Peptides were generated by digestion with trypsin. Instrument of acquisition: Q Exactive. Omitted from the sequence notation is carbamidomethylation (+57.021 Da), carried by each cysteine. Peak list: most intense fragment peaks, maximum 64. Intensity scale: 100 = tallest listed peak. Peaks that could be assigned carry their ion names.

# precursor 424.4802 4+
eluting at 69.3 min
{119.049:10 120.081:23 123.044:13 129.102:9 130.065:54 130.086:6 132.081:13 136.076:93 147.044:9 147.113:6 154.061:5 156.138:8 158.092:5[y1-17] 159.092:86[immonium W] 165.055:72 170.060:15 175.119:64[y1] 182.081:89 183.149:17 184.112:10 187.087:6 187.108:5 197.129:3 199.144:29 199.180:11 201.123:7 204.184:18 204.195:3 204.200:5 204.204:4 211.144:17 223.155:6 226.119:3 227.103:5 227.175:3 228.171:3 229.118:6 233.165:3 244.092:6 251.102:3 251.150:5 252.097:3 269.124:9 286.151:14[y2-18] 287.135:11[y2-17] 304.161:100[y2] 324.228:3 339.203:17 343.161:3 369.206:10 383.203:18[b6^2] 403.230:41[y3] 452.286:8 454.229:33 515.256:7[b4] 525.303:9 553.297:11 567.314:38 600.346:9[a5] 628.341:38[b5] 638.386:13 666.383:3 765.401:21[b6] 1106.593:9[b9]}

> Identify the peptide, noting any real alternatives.
RTEQLHIIDWVER, probability 0.99